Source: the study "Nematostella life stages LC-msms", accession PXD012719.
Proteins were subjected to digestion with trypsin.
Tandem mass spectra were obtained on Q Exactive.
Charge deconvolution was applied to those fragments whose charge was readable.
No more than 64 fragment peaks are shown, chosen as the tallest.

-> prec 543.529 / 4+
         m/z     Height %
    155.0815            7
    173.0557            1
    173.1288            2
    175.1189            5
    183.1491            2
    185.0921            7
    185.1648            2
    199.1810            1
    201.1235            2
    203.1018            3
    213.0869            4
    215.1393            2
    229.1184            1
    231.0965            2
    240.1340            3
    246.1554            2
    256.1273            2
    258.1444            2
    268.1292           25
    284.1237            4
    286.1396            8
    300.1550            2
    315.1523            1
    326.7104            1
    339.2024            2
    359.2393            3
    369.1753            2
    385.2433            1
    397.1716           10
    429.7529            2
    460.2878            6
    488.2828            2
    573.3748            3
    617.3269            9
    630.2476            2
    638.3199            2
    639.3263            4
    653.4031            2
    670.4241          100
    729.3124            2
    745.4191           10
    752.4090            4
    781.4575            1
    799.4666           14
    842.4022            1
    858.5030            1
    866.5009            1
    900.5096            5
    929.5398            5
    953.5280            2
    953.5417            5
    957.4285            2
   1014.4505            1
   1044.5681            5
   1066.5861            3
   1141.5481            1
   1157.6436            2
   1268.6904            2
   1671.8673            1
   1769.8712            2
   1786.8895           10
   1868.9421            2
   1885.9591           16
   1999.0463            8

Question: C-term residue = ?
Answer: The residue is arginine (R).

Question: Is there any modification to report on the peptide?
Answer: No, none to report.

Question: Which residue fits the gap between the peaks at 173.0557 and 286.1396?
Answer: Observed difference: 113.0839. Matching residue: leucine or isoleucine (L/I). Residue mass: 113.0841.

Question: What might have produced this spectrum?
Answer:
1. GDLVDRDDQIDALKEELAR [0.99]

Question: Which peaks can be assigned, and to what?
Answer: b2+ at 173.0557, y1+ at 175.1189, y2+ at 246.1554, a3+ at 258.1444, b3-H2O+ at 268.1292, b3+ at 286.1396, internal IDA at 300.1550, y3+ at 359.2393, y7++ at 429.7529, y4+ at 488.2828, y5+ at 617.3269, b6-H2O+ at 638.3199, y6+ at 745.4191, y7+ at 858.5030, y8+ at 929.5398, b9+ at 1014.4505, y9+ at 1044.5681, y10+ at 1157.6436, y11-NH3+ at 1268.6904, y14+ at 1671.8673, y15-NH3+ at 1769.8712, y15+ at 1786.8895, y16-NH3+ at 1868.9421, y16+ at 1885.9591, y17+ at 1999.0463

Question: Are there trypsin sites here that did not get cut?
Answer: The sequence shows 2: after R6 and K14.

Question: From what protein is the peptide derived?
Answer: Uncharacterized protein (NEMVEDRAFT_v1g246748, A7SQE6), residues 227 to 245.